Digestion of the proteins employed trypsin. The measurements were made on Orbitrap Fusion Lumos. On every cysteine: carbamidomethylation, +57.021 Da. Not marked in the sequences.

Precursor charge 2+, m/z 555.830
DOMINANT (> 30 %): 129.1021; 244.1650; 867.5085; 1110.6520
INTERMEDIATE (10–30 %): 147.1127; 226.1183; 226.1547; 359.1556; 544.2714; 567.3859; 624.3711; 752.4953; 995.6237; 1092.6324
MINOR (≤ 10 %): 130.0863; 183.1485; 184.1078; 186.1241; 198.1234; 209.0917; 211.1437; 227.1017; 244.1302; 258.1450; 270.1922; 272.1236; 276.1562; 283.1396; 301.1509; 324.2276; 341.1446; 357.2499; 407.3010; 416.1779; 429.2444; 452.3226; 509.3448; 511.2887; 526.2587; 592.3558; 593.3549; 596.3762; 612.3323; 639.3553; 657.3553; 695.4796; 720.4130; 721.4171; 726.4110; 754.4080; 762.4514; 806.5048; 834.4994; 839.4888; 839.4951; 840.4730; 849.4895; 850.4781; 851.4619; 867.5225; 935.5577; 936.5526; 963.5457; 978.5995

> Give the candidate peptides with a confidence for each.
1. DKDGKPLLPK (almost certain)

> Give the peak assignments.
y1 at 147.11, y2 at 244.17, y3 at 357.25, y5 at 567.39, y6 at 695.48, y7 at 752.50, y8 at 867.52, y9 at 995.62, b2 at 244.13, b3 at 359.16, b4 at 416.18, b5 at 544.27, b7 at 754.41, y1-H2O at 129.10, y1-NH3 at 130.09, y2-H2O at 226.15, y4-H2O at 452.32, y9-NH3 at 978.60, b2-H2O at 226.12, b2-NH3 at 227.10, b3-H2O at 341.14, b5-H2O at 526.26, b8-H2O at 849.49, a7 at 726.41, parent at 1110.65, PL-CO internal at 183.15, GK internal at 186.12, PL internal at 211.14, KDG internal at 301.15, PLL internal at 324.23, KDGK internal at 429.24

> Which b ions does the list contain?
b2, b3, b4, b5 and b7.

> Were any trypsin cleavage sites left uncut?
Number missed: 1, directly after K2.